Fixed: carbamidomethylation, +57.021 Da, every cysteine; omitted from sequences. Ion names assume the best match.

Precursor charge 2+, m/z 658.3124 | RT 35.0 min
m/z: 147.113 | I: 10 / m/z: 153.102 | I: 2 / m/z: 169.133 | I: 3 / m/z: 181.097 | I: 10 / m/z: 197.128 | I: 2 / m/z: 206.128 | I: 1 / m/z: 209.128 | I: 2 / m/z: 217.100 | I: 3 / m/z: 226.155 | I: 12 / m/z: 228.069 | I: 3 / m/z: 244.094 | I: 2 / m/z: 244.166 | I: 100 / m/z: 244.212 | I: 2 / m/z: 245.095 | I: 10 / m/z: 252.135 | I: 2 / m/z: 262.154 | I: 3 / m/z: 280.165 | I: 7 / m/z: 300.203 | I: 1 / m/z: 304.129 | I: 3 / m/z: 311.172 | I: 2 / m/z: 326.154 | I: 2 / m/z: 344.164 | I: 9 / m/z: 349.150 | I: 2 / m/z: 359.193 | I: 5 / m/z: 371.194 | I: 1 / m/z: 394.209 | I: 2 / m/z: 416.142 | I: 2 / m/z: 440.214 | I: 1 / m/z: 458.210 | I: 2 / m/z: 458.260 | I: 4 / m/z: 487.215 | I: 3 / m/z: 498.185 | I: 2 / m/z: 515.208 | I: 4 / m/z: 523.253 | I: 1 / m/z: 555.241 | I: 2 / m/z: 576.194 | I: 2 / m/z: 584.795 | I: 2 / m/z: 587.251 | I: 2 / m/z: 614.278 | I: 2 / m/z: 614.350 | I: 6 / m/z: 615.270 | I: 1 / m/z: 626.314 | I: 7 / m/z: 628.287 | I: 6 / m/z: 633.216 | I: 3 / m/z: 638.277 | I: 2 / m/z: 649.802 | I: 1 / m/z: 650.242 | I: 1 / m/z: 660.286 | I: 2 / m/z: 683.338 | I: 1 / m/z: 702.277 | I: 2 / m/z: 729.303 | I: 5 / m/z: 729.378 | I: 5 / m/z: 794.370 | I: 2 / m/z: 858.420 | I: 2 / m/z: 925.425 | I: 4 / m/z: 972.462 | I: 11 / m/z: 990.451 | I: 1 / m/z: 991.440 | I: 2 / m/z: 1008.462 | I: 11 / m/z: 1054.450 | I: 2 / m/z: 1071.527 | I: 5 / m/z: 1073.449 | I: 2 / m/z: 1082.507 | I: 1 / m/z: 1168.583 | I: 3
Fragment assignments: 147.113 is y1 | 244.166 is y2 | 359.193 is y3 | 458.260 is y4 | 614.350 is y6 | 729.378 is y7 | 858.420 is y8 | 972.462 is y9 | 1071.527 is y10 | 1168.583 is y11 | 584.795 is y11++ | 245.095 is b2 | 344.164 is b3 | 458.210 is b4 | 587.251 is b5 | 702.277 is b6 | 226.155 is y2-H2O | 181.097 is b2-CH4SO | 280.165 is b3-CH4SO | 326.154 is b3-H2O | 394.209 is b4-CH4SO | 523.253 is b5-CH4SO | 638.277 is b6-CH4SO | 794.370 is b8-CH4SO | 1008.462 is b10-CH4SO | 1054.450 is b10-H2O | 217.100 is a2 | 626.314 is precursor-CH4SO++ | 649.802 is precursor-NH3++ | 169.133 is int PV-CO | 197.128 is int PV | 244.094 is int NE | 311.172 is int PVN | 371.194 is int DGVV | 416.142 is int NEDG | 440.214 is int PVNE | 555.241 is int PVNED
Suggested sequence: M[+15.9949]PVNEDGVVDPK
Confidence: 99%
Elemental formula: C55H90N14O21S | Monoisotopic mass: 1314.6126 Da | Matched intensity: 80% | Cleavages seen: 10 of 11 | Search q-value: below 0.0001 | Protein: cysteine desulfurase (EHI_136380, A0A8U0WPM8) | Residues: 126-137 | Species: Entamoeba histolytica

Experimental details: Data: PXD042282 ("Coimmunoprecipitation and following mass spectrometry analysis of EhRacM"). The sample under study is from Entamoeba histolytica HM-1:IMSS. Recorded for this sample: strain: HM-1:IMSS; material: trophozoites; genotype: HA-EhRacM overexpression; treatment: DSP crosslinking; medium: BIS medium; extract: anti-HA co-immunoprecipitation eluate. Digestion of the proteins employed trypsin. Spectrometer: Orbitrap Fusion Lumos.